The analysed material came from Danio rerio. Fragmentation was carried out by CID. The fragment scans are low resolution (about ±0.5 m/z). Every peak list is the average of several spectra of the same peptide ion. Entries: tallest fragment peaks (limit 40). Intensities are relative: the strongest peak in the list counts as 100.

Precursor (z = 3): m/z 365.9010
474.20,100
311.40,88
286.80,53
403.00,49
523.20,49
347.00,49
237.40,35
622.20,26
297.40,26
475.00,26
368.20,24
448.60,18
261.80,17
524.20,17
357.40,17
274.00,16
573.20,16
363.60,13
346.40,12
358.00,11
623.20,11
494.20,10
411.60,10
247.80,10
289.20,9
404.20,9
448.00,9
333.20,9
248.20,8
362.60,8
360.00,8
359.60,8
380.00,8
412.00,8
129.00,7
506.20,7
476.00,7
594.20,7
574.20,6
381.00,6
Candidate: AKPLLVAEVR (confidence 99%)
Modifications: none; Explained intensity: 67%; Bonds covered: 5 of 9
Fragment annotation: 237.40 -> y4^2+, 274.00 -> y2, 286.80 -> y5^2+, 311.40 -> b6^2+, 347.00 -> b7^2+, 360.00 -> precursor-18^3+, 403.00 -> y3, 411.60 -> b8^2+, 448.60 -> y8^2+, 474.20 -> y4, 506.20 -> b5-17, 523.20 -> b5, 524.20 -> b5 iso1, 573.20 -> y5, 574.20 -> y5 iso1, 622.20 -> b6, 623.20 -> b6 iso1